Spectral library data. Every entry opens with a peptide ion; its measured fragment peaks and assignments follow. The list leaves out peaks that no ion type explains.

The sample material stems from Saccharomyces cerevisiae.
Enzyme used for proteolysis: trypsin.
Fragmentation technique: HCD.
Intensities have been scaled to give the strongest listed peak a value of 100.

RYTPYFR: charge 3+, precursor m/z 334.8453
120.081 100 Imm-F
136.076 37 Imm-Y
175.120 38 y1
202.108 29 b3-H2O(2+)
292.178 15 a2
320.171 37 b2
322.190 30 y2
421.221 41 b3
485.258 42 y3
582.299 14 y4
Confidence in the match: fairly confident, 95%

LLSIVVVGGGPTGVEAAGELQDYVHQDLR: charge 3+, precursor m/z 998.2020
173.130 23 int. LS-CO
175.120 31 y1
199.182 39 a2
201.125 43 int. LS
213.160 19 int. IV
227.177 45 b2
256.131 17 int. GPT
288.205 98 y2
296.198 98 b3-H2O
300.194 37 int. SIV
312.231 22 int. IVV
314.208 76 b3
403.230 24 y3
409.284 56 b4-H2O
413.278 52 int. LSIV
427.291 18 b4
508.354 42 b5-H2O
526.360 31 b5
531.290 37 y4
625.435 22 b6
668.349 90 y5
767.418 36 y6
930.485 50 y7
1045.526 37 y8
1049.528 27 y19(2+)
1106.548 34 y21(2+)
1107.041 53 y21(2+) M+1
1135.059 100 y22(2+)
1173.577 34 y9
1176.068 19 y23-NH3(2+)
1184.570 69 y23(2+)
1234.135 44 y24(2+)
1283.661 23 y25(2+)
1286.643 24 y10
1472.734 56 y12
1543.743 46 y13
1614.779 30 y14
1743.836 46 y15
Confidence in the match: confident, 99%

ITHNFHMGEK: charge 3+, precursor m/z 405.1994
104.053 19 Imm-M
110.072 100 Imm-H
120.082 11 Imm-F
129.103 57 y1-H2O
130.087 27 y1-NH3
147.114 28 y1
167.094 7 y3(2+)
187.145 17 a2
197.130 6 b2-H2O
215.141 9 b2
258.146 6 y2-H2O
333.176 18 y3
333.823 7 y8(3+)
353.158 6 int. THN
399.182 14 int. HNF
464.224 18 y4
500.229 26 y8(2+)
550.755 13 y9(2+)
601.278 14 y5
748.351 10 y6
845.374 8 y7-NH3
863.399 12 b7-H2O
Confidence in the match: confident, 99%